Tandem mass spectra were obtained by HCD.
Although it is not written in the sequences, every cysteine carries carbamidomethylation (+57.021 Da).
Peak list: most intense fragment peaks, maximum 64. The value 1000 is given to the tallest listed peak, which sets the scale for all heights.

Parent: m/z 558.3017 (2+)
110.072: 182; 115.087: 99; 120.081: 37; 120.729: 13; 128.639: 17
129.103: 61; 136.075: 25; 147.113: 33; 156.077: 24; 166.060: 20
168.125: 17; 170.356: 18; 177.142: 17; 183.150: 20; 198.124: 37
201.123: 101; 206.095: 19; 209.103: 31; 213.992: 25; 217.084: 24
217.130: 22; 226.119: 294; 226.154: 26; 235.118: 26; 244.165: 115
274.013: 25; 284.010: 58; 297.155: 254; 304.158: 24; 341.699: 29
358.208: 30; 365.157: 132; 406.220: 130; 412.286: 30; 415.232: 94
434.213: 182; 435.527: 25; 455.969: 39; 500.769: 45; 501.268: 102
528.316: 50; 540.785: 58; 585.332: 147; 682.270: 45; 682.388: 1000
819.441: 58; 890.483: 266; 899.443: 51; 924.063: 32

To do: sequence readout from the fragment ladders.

The precursor ion at m/z 558.3017 carries charge 2+, so its neutral mass is 1114.589 Da.

y series, read from the C-terminus, beginning at water plus a proton (19.018):
y1 147.113: +128.095 = K
y2 244.165: +97.052 = P
y(n) 358.208: +114.043 = a gap consistent with N, or G + G
y(n) 415.232: +57.024 = G
y(n) 528.316: +113.084 = L/I
y(n) 585.332: +57.016 = G
y(n) 682.388: +97.056 = P
y(n) 819.441: +137.053 = H
y(n) 890.483: +71.042 = A
How far from the last y ion to MH+? 225.11 = a mass that would fit P + Q

We read the b series from the N-terminus, starting from a proton (1.007):
b2 226.119: +225.112 = a mass that would fit P + Q
b3 297.155: +71.036 = A
b4 434.213: +137.058 = H

Result: (225.112 Da)AHPGLG(114.043 Da)PK, incomplete where a mass is shown. L = Leu or Ile.

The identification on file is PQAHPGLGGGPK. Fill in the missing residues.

225.112 = PQ (calculated 225.111)
114.043 = GG (calculated 114.043)
The peptide's calculated mass is 1114.588 Da.

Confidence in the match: high, 99%
Peak annotations: 682.388 = y8, 226.119 = b2, 890.483 = y10, 297.155 = b3, 110.072 = immonium H, 434.213 = b4, 585.332 = y7, 406.220 = a4, 244.165 = y2, 501.268 = y11-NH3++, 415.232 = y5, 129.103 = y1-H2O, 819.441 = y9, 528.316 = y6, 198.124 = a2, 147.113 = y1, 209.103 = internal AH, 358.208 = y4, 341.699 = y8++, 235.118 = internal HP, 226.154 = y2-H2O